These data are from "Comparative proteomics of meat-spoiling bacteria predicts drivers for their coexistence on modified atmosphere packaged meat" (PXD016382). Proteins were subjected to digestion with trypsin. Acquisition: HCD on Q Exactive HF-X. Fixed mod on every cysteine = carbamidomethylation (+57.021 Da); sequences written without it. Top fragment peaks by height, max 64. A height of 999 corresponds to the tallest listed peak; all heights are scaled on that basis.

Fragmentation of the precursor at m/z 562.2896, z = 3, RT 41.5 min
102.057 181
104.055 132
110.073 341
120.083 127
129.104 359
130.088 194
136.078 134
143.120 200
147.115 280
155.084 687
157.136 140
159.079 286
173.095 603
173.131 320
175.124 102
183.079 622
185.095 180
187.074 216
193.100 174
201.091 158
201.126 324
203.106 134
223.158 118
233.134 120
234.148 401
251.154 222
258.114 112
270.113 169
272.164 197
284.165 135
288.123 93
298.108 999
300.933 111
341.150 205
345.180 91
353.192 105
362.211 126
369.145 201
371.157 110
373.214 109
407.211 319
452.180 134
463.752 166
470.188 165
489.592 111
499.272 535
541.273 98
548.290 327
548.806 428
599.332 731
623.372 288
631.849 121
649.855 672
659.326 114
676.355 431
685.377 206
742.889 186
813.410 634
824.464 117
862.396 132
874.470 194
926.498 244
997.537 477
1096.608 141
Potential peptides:
1) EADATTVALHQWQSK	99%
Formula: C73H113N21O25; Theoretical neutral mass: 1683.8216 Da; Mass error: +15.0 ppm; Bond coverage: 13 of 14; Protein: Chromosome partition protein Smc (smc, A0A2X0QQ28); Location: 240-254; Species: Brochothrix thermosphacta; Precursor neutral mass: 1683.847 Da
Assignments: y1 147.115, y2 234.148, y3 362.211, y4 548.290, y5 676.355, y6 813.410, y6(2+) 407.211, y7 926.498, y7(2+) 463.752, y8 997.537, y8(2+) 499.272, y9 1096.608, y9(2+) 548.806, y10(2+) 599.332, y11(2+) 649.855, y12(2+) 685.377, y13(2+) 742.889, b2 201.091, y1-H2O 129.104, y1-NH3 130.088, y3-NH3 345.180, y5-NH3 659.326, b2-H2O 183.079, b3-H2O 298.108, b4-H2O 369.145, a1 102.057, a2 173.095, a3 288.123, internal-AD-CO 159.079, internal-TV-CO 173.131, internal-TT-H2O 185.095, internal-AD 187.074, internal-TV 201.126, internal-TT 203.106, internal-LH-CO 223.158, internal-LH 251.154, internal-ADA 258.114, internal-TVA 272.164, internal-ATTV 373.214, immonium H 110.073